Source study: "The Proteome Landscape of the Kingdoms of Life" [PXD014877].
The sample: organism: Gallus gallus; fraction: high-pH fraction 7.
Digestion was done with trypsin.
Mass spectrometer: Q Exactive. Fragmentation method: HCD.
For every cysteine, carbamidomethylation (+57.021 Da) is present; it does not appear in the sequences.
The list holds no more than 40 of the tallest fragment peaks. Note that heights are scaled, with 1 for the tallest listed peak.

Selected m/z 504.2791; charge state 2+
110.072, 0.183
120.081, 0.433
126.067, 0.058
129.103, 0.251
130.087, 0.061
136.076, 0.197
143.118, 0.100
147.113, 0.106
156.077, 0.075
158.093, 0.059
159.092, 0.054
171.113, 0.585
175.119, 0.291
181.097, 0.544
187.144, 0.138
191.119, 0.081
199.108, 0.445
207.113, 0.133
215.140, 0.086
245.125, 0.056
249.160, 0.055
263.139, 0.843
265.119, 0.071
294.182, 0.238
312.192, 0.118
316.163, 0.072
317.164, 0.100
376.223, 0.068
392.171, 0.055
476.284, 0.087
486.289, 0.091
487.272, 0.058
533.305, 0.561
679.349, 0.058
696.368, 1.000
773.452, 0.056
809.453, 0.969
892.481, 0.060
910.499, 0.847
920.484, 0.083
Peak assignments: y1 +R (175.12), y4 +SLT (476.28), y5 +G (533.31), y6 +Y (696.37), y7 +L (809.45), y8 +T (910.50), b2 +PT (199.11), b3 +L (312.19), y1-NH3 (158.09), b2-H2O (181.10), b3-H2O (294.18), a2 (171.11), TL-CO internal (187.14), TL internal (215.14), imm. Y (136.08)
Candidate peptides:
* PTLYGSLTR: high
Elemental formula: C45H74N12O14; Calculated monoisotopic mass: 1006.5447 Da; Explained intensity: 65%; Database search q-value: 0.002; Protein's organism: Gallus gallus; Residues the ladder does not order: S6-T8